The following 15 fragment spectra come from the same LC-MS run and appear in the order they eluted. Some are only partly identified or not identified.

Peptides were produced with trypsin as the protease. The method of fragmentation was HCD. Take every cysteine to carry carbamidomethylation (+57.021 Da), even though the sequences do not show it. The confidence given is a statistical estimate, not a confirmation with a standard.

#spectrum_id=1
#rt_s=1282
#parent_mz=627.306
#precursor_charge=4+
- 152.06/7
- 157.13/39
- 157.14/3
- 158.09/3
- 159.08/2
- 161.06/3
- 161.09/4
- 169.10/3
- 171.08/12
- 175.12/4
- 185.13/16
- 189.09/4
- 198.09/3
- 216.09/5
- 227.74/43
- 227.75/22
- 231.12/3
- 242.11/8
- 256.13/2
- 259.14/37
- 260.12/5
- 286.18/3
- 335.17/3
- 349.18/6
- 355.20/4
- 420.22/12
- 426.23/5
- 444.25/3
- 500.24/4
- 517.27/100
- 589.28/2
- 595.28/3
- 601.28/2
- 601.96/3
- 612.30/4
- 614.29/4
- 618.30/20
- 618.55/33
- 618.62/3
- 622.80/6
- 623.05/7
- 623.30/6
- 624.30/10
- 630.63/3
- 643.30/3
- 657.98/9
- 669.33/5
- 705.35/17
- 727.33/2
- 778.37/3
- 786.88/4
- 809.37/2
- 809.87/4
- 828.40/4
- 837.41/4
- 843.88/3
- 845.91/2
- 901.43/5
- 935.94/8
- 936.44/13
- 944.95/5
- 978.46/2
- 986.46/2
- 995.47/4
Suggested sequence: AITSAISSDKHDTSASTQSTPASSR
Match confidence: good, 90%
Modified residues: none | Monoisotopic mass: 2505.1943 Da | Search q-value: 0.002
Assignments: 157.13 a2; 158.09 y1-NH3; 159.08 int(SA); 161.09 int(TS-CO); 169.10 int(PA); 171.08 int(TS-H2O); 175.12 y1; 185.13 b2; 189.09 int(TS); 242.11 int(TSA-H2O); 256.13 int(PAS); 259.14 y5 2+; 260.12 int(TSA); 286.18 b3; 349.18 y3; 355.20 b4-H2O; 420.22 y4; 426.23 b5-H2O; 444.25 b5; 500.24 y5-NH3; 517.27 y5; 601.28 b18 3+; 622.80 precursor-H2O 4+; 623.05 precursor-NH3 4+; 623.30 precursor-NH3 4+ 13C; 705.35 y7; 786.88 b16 2+; 837.41 b17 2+; 901.43 b18 2+; 935.94 b19-H2O 2+; 936.44 b19-H2O 2+ 13C; 944.95 b19 2+; 986.46 b20-H2O 2+; 995.47 b20 2+

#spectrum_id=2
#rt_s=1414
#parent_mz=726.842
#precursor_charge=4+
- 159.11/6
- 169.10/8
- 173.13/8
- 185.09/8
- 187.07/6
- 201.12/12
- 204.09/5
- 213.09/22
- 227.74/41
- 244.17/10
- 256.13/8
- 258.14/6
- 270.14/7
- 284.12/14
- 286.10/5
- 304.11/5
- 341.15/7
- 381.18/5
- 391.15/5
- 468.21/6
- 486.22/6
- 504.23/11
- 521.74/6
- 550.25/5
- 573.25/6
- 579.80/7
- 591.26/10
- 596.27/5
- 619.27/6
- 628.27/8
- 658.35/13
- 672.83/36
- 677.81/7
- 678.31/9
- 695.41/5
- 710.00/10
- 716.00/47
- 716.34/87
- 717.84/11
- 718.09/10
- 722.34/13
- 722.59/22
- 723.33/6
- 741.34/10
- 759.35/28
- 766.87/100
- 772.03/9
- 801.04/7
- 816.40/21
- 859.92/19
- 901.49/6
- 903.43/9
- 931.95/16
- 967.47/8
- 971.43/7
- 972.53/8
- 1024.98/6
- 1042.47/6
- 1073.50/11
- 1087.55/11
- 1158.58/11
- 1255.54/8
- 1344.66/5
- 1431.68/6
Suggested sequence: no reliable match

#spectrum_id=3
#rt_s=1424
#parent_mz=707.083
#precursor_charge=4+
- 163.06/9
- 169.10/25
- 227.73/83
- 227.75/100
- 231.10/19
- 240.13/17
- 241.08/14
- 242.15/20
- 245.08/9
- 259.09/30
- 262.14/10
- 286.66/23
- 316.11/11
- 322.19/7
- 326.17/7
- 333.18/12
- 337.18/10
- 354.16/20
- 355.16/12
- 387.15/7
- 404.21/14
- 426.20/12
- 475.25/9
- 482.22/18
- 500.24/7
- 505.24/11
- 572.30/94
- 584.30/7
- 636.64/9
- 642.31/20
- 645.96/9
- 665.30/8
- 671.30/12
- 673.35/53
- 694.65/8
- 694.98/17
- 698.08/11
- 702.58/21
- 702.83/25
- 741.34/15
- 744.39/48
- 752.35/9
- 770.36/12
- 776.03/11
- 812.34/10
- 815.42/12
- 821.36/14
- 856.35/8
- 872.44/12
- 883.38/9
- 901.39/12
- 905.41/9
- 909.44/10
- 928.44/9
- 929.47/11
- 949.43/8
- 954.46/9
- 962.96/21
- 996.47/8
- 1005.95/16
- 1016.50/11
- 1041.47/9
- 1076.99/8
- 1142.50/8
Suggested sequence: EELQAN(deam)GSAPAADKEEPASGGAATPAAADK
Match confidence: good, 95%
Modified residues: deamidation on N6 | Monoisotopic mass: 2824.2999 Da | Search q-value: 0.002
Assignments: 169.10 int(AP); 231.10 a2; 240.13 int(APA); 241.08 b2-H2O; 242.15 int(LQ); 259.09 b2; 262.14 y2; 286.66 y6 2+; 333.18 y3; 337.18 y7 2+; 354.16 b3-H2O; 355.16 int(PAAD); 404.21 y4; 426.20 int(PAAAD); 475.25 y5; 482.22 b4-H2O; 500.24 b4; 572.30 y6; 642.31 y21 3+; 673.35 y7; 702.58 precursor-H2O 4+; 702.83 precursor-NH3 4+; 744.39 y8; 752.35 y25 3+; 776.03 y26 3+; 812.34 b8-H2O; 815.42 y9; 821.36 b16 2+; 872.44 y10; 883.38 b9-H2O; 901.39 b9; 905.41 b18 2+; 929.47 y11; 962.96 y21 2+; 1005.95 b21 2+; 1016.50 y12; 1041.47 b22 2+; 1076.99 b23 2+

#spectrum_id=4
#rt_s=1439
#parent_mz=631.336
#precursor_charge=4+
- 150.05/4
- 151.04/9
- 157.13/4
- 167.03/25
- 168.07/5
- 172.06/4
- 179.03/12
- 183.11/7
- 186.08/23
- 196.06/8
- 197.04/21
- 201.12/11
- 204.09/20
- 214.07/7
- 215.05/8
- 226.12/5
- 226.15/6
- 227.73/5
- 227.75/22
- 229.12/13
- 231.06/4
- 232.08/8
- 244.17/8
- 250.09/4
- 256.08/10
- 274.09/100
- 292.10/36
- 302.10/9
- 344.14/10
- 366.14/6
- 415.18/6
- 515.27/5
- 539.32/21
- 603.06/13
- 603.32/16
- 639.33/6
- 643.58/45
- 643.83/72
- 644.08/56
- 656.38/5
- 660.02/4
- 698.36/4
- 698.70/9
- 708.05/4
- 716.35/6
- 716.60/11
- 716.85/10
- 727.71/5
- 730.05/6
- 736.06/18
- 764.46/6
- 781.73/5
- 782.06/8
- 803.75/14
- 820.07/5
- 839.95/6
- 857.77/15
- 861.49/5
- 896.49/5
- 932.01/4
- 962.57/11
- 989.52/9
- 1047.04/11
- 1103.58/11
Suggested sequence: VSGASPGGQQRQ(deam)GPPQKPPGPAGPIR
Match confidence: speculative, 20%
Could also be: VSGASPGGQ(deam)QRQGPPQKPPGPAGPIR (speculative, 20%); VSGASPGGQQ(deam)RQGPPQKPPGPAGPIR (speculative, 15%)
Assignments, assuming the first: 226.12 b3-H2O; 656.38 y13 2+; 861.49 y9

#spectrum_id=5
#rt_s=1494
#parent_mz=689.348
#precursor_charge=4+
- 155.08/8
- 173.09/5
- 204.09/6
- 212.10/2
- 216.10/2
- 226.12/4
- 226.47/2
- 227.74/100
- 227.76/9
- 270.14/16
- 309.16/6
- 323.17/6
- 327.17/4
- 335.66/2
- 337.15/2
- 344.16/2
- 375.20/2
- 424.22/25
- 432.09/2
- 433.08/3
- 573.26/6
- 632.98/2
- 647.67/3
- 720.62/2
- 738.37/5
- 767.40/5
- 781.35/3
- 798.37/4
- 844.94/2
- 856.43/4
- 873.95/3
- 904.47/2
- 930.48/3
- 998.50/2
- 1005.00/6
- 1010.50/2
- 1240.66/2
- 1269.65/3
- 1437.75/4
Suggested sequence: QTSQQPAGPPAQQRPPPQGGPPQPGPGP
Match confidence: good, 90%
Modified residues: none | Monoisotopic mass: 2753.3634 Da | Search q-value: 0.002
Assignments: 155.08 y2-H2O; 173.09 y2; 212.10 b2-H2O; 226.12 int(PAG); 270.14 y3; 309.16 y4-H2O; 323.17 int(PPQ); 327.17 y4; 344.16 int(SQQ); 424.22 y5; 573.26 b5; 738.37 b14 2+; 781.35 b8-NH3; 798.37 b8; 930.48 y19 2+; 1005.00 b20 2+

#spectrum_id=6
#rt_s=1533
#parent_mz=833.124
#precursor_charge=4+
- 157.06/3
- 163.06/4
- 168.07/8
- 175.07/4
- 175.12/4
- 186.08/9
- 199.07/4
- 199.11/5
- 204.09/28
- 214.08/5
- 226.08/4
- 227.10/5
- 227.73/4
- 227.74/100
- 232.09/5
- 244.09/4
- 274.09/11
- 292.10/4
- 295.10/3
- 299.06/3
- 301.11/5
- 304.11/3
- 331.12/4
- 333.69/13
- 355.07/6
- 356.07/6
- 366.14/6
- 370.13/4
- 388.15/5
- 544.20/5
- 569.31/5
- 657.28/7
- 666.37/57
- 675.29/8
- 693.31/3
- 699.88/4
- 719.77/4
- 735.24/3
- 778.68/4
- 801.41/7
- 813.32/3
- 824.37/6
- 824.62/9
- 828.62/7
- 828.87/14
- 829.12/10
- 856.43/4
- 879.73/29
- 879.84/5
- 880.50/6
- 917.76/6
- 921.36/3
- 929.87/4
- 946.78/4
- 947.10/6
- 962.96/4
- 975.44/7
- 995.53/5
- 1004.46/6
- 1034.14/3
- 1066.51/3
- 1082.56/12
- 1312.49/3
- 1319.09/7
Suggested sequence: SGSSSSSIPESQSN(deam)HSNQSDSGVSDTLPSGHIR
Match confidence: tentative, 40%
Could also be: SGSSSSSIPESQSNHSN(deam)QSDSGVSDTLPSGHIR (tentative, 40%)
The doubt is over which residue is modified.
Assignments, assuming the first: 175.12 y1; 214.08 b3-H2O; 232.09 b3; 301.11 b4-H2O; 304.11 int(SDT); 331.12 int(QSN(deam)); 333.69 y6 2+; 388.15 b5-H2O; 569.31 y5; 666.37 y6; 675.29 b8-H2O; 693.31 b8; 828.62 precursor-H2O 4+; 828.87 precursor-NH3 4+; 829.12 precursor-NH3 4+ 13C; 879.73 y25 3+; 880.50 y8; 975.44 y28 3+; 995.53 y9; 1004.46 y29 3+; 1082.56 y10; 1319.09 y25 2+

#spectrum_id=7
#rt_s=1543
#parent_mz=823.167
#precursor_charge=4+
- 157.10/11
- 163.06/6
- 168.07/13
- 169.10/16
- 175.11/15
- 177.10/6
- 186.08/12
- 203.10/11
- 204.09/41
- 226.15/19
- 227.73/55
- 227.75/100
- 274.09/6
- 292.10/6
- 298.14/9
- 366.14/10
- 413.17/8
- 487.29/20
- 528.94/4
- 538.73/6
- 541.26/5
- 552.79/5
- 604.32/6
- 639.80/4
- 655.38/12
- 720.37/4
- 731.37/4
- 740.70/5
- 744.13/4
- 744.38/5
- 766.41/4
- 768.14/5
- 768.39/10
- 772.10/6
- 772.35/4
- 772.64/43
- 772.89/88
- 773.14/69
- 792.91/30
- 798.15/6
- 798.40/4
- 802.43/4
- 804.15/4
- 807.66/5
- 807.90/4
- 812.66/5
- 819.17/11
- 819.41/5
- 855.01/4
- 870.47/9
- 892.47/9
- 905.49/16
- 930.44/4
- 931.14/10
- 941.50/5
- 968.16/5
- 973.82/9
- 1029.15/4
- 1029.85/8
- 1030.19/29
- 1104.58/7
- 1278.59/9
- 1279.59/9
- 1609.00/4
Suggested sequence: TTPAEN(deam)GVNHTATLAPKPPSQAPHSQPAPGSVK via the M+1 peak
Match confidence: fair, 75%
Could also be: TTPAENGVN(deam)HTATLAPKPPSQAPHSQPAPGSVK via the M+1 peak (speculative, 15%)
Assignments, assuming the first: 175.11 a2; 203.10 b2; 487.29 y5; 528.94 y16 3+; 552.79 y11 2+; 655.38 y7; 744.38 y15 2+; 766.41 y8-NH3; 792.91 y16 2+; 870.47 y9; 1104.58 y11

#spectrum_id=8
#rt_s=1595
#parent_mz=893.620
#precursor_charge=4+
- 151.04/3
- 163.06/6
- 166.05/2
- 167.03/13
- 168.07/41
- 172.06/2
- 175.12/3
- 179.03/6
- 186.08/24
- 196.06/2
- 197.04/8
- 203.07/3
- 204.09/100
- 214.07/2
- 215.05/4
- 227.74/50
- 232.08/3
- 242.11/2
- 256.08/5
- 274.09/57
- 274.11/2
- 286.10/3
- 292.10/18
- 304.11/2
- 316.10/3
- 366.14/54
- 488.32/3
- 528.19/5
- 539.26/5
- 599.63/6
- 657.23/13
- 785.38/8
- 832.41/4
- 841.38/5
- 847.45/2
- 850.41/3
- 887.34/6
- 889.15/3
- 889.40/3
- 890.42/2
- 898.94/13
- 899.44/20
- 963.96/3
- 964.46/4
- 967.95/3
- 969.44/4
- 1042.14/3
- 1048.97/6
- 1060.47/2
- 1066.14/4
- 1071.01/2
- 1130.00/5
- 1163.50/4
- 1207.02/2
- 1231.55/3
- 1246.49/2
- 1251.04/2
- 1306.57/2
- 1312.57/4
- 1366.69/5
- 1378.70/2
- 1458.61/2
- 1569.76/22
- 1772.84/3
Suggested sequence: QGGYSSQSNYSSPGSSQ(deam)SYSGPASSYQSSQGGYSR
Match confidence: tentative, 50%
Assignments: 175.12 y1; 539.26 y5; 841.38 y8; 969.44 y9; 1163.50 y23 2+; 1207.02 y24 2+; 1246.49 b12; 1306.57 y12

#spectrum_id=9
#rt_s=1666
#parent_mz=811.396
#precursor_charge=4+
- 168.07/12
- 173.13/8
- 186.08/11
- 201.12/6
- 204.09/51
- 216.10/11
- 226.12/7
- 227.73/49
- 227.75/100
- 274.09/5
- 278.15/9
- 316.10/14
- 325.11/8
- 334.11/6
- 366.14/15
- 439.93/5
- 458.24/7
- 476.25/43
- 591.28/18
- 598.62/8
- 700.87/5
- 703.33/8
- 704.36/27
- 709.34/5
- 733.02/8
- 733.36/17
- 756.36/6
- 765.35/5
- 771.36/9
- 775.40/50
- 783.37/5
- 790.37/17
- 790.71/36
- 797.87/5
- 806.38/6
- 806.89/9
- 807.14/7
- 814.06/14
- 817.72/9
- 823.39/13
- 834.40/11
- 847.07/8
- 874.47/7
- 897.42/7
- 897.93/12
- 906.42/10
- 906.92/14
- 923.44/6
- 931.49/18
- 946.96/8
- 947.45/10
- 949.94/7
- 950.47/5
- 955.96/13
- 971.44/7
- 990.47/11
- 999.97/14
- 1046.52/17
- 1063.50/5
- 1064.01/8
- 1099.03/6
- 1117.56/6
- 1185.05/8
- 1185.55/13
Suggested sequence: VTGLGNGPQHAQGHGQGAGSVSQAN(deam)GVAIDPTMK
Match confidence: good, 90%
Modified residues: deamidation on N25 | Monoisotopic mass: 3241.5534 Da | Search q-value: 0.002
Assignments: 173.13 a2; 201.12 b2; 216.10 int(SQ); 226.12 int(PQ); 278.15 y2; 458.24 y4-H2O; 476.25 y4; 591.28 y5; 704.36 y6; 709.34 b23 3+; 733.02 b24 3+; 733.36 b24 3+ 13C; 771.36 b25 3+; 775.40 y7; 790.37 b26 3+; 790.71 b26 3+ 13C; 806.89 precursor-H2O 4+; 807.14 precursor-NH3 4+; 823.39 b27 3+; 834.40 b18 2+; 847.07 b28 3+; 874.47 y8; 897.42 b20-H2O 2+; 897.93 b20-H2O 2+ 13C; 906.42 b20 2+; 906.92 b20 2+ 13C; 931.49 y9; 946.96 b21-H2O 2+; 947.45 b21-NH3 2+; 955.96 b21 2+; 990.47 b22-H2O 2+; 1046.52 y10; 1063.50 b23 2+; 1064.01 b23 2+ 13C; 1099.03 b24 2+; 1117.56 y11; 1185.05 b26 2+; 1185.55 b26 2+ 13C

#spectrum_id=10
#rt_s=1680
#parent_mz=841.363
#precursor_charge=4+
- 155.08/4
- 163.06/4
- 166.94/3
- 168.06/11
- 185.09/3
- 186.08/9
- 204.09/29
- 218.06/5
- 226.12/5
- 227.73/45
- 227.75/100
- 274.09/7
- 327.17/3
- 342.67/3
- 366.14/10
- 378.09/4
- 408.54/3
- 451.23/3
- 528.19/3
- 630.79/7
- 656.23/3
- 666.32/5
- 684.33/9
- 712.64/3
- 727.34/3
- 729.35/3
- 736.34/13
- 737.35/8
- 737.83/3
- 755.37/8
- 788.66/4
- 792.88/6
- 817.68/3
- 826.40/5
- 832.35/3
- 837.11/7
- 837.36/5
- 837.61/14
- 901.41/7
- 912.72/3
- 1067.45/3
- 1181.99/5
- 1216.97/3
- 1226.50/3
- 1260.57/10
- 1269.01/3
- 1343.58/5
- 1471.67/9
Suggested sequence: TPGAAASGAAASSNDGN(deam)CGCLPNPGTFEECHRK
Match confidence: fair, 80%
Could also be: TPGAAASGAAASSN(deam)DGNCGCLPNPGTFEECHRK (speculative, 10%)
The doubt is over which residue is modified.
Assignments, assuming the first: 226.12 int(PGA); 327.17 b4; 378.09 int(CGC); 451.23 b6-H2O; 630.79 y10 2+; 666.32 b9-H2O; 684.33 b9; 727.34 y12-H2O 2+; 729.35 y5; 736.34 y12 2+; 737.35 b10-H2O; 755.37 b10; 792.88 y13 2+; 826.40 b11; 837.11 precursor-NH3 4+; 837.36 precursor-NH3 4+ 13C; 837.61 precursor-NH3 4+ 13C2; 901.41 y15 2+; 1067.45 y18 2+; 1181.99 y20 2+; 1216.97 y21-NH3 2+; 1260.57 y10; 1269.01 y22 2+; 1471.67 y12

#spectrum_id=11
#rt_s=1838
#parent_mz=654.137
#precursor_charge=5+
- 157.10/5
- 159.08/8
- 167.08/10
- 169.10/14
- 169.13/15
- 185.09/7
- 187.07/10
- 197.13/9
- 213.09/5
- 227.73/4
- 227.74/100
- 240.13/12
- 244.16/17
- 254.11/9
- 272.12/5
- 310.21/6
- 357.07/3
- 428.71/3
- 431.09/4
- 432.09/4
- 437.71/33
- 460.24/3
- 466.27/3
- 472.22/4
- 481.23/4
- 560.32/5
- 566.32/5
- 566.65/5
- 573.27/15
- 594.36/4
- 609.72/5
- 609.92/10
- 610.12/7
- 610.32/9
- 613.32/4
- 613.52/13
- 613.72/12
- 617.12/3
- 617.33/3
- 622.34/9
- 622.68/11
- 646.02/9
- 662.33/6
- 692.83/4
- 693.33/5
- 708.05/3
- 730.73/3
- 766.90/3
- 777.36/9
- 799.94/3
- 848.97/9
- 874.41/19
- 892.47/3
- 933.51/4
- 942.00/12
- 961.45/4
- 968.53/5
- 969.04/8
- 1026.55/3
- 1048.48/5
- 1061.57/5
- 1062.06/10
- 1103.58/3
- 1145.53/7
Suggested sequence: ADPVLLN(deam)NHSNLKPAPTVPAAPSSPDTTSEPK
Match confidence: speculative, 30%
Could also be: ADPVLLNN(deam)HSNLKPAPTVPAAPSSPDTTSEPK (speculative, 25%); ADPVLLNNHSN(deam)LKPAPTVPAAPSSPDTTSEPK (speculative, 25%)
The doubt is over which residue is modified.
Assignments, assuming the first: 159.08 a2; 187.07 b2; 240.13 int(PAA); 244.16 y2; 254.11 int(PSS-H2O); 272.12 int(PSS); 310.21 int(PVL); 428.71 y8-H2O 2+; 437.71 y8 2+; 460.24 y4; 466.27 int(PAPTV); 472.22 y9-H2O 2+; 481.23 y9 2+; 573.27 y11 2+; 662.33 y6; 692.83 y14 2+; 693.33 y14 2+ 13C; 708.05 b21 3+; 777.36 y7; 874.41 y8; 892.47 b17 2+; 942.00 b18 2+; 961.45 y9; 1048.48 y10; 1061.57 b21 2+; 1062.06 b21 2+ 13C; 1145.53 y11

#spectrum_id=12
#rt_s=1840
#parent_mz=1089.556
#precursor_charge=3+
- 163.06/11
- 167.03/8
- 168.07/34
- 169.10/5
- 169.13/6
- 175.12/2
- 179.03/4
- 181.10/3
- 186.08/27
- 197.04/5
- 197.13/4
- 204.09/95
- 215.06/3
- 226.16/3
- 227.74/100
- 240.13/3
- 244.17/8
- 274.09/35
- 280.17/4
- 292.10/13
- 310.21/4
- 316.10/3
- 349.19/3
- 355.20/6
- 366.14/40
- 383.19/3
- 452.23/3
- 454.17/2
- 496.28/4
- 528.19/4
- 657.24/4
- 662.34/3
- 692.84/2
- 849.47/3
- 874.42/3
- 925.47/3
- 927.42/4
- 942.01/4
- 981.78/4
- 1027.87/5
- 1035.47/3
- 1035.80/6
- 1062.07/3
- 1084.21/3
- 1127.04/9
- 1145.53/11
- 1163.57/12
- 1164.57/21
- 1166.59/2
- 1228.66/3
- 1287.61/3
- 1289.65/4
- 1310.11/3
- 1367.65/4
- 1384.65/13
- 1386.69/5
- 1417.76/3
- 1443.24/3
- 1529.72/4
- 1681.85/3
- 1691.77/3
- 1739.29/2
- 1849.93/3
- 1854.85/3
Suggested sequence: ADPVLLN(deam)NHSNLKPAPTVPAAPSSPDTTSEPK
Match confidence: speculative, 35%
Could also be: ADPVLLNN(deam)HSNLKPAPTVPAAPSSPDTTSEPK (speculative, 30%); ADPVLLNNHSN(deam)LKPAPTVPAAPSSPDTTSEPK (speculative, 25%)
The doubt is over which residue is modified.
Assignments, assuming the first: 226.16 y2-H2O; 244.17 y2; 355.20 y3-H2O; 383.19 b4; 496.28 b5; 662.34 y6; 692.84 y14 2+; 874.42 y8; 925.47 y19 2+; 942.01 b18 2+; 1145.53 y11; 1287.61 y13; 1289.65 b12; 1367.65 y14-NH3; 1384.65 y14; 1417.76 b13; 1681.85 y17; 1849.93 y19

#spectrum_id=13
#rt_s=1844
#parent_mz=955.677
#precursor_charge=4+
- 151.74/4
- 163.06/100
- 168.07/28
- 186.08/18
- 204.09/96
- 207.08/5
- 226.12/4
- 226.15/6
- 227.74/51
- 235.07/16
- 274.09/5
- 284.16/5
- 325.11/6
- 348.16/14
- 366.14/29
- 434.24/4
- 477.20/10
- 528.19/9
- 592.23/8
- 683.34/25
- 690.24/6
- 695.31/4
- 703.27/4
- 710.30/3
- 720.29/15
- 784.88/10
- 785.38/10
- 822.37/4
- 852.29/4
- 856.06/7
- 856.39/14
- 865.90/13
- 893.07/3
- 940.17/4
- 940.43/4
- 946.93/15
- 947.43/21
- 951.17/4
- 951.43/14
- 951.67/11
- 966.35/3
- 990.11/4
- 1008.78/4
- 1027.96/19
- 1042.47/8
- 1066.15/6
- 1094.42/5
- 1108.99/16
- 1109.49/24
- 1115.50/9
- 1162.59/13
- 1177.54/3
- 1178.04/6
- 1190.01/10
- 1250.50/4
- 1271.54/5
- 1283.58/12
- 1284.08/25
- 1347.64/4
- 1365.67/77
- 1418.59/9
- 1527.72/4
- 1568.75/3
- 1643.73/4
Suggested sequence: M(ox)SLEFATGDGTQPN(deam)GGLSHTGTPKPAGVQMDQPCCR
Match confidence: fair, 75%
Assignments: 207.08 a2; 235.07 b2; 284.16 b3-CH4SO; 348.16 b3; 477.20 b4; 592.23 y4; 695.31 b6; 703.27 y5-NH3; 720.29 y5; 822.37 y14 2+; 856.06 y24 3+; 856.39 y24 3+ 13C; 951.17 precursor-H2O 4+; 951.43 y27 3+; 966.35 y7; 1008.78 y29 3+; 1042.47 y30 3+; 1066.15 y31 3+; 1094.42 y8; 1177.54 y22 2+; 1178.04 y22 2+ 13C; 1250.50 y10; 1283.58 y24 2+; 1284.08 y24 2+ 13C; 1418.59 y12; 1643.73 y14

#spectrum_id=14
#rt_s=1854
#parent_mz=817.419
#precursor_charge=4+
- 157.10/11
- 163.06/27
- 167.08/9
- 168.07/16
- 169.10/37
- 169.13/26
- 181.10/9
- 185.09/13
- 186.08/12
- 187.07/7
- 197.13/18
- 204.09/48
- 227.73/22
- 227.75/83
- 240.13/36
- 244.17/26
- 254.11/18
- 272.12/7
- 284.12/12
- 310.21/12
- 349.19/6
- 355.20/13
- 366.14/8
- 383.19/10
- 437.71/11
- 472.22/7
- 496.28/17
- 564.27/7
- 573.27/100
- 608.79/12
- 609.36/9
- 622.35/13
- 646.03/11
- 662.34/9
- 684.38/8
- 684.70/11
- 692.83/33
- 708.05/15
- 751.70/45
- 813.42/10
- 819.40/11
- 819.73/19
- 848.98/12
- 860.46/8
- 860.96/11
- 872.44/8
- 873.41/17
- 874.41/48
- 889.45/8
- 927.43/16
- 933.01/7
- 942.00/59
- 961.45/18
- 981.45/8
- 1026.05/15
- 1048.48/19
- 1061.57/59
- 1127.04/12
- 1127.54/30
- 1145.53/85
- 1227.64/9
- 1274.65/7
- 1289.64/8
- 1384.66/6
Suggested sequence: ADPVLLNN(deam)HSNLKPAPTVPAAPSSPDTTSEPK
Match confidence: speculative, 35%
Could also be: ADPVLLN(deam)NHSNLKPAPTVPAAPSSPDTTSEPK (speculative, 30%); ADPVLLNNHSN(deam)LKPAPTVPAAPSSPDTTSEPK (speculative, 25%)
The doubt is over which residue is modified.
Assignments, assuming the first: 157.10 int(PS-CO); 167.08 int(PS-H2O); 169.10 int(PA); 169.13 int(PV-CO); 185.09 int(PS); 187.07 b2; 197.13 int(PV); 240.13 int(PAA); 244.17 y2; 254.11 int(PSS-H2O); 272.12 int(PSS); 284.12 b3; 310.21 int(PVL); 355.20 y3-H2O; 383.19 b4; 437.71 y8 2+; 472.22 y9-H2O 2+; 496.28 b5; 564.27 y11-H2O 2+; 573.27 y11 2+; 608.79 y12 2+; 609.36 b6; 662.34 y6; 692.83 y14 2+; 708.05 b21 3+; 874.41 y8; 942.00 b18 2+; 961.45 y9; 1026.05 b20 2+; 1048.48 y10; 1061.57 b21 2+; 1145.53 y11; 1289.64 b12; 1384.66 y14

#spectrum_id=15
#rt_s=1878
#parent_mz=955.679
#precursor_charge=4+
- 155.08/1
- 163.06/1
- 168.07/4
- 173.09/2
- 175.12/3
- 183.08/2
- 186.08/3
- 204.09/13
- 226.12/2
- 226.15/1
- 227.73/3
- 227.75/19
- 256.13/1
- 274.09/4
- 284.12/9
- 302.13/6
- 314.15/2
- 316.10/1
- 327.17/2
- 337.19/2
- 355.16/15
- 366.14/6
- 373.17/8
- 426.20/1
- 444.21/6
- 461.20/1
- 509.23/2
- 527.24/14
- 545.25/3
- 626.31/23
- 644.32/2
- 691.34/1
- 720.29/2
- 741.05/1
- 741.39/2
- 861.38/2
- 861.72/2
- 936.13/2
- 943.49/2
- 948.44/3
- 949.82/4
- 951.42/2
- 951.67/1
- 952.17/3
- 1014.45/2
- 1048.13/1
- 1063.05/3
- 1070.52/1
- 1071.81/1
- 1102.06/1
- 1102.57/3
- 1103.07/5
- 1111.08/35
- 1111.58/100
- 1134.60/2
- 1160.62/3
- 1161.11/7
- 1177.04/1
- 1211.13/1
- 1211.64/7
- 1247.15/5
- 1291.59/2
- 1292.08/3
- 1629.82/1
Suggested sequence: MSLEFATGDGTQPN(deam)GGLSHTGTPKPAGVQM(ox)DQPCCR
Match confidence: speculative, 25%
Could also be: MSLEFATGDGTQPN(deam)GGLSHTGTP(ox)KPAGVQMDQPCCR (speculative, 10%); MSLEFATGDGTQPN(deam)GGLSHTGTPKP(ox)AGVQMDQPCCR (speculative, 10%); MSLEFATGDGTQP(ox)N(deam)GGLSHTGTPKPAGVQMDQPCCR (speculative, 5%)
The doubt is over which residue is modified.
Assignments, assuming the first: 175.12 y1; 314.15 b3-H2O; 461.20 b4; 720.29 y5; 861.38 y24 3+; 951.42 b19 2+; 1177.04 y22-NH3 2+; 1291.59 y24 2+; 1292.08 y24 2+ 13C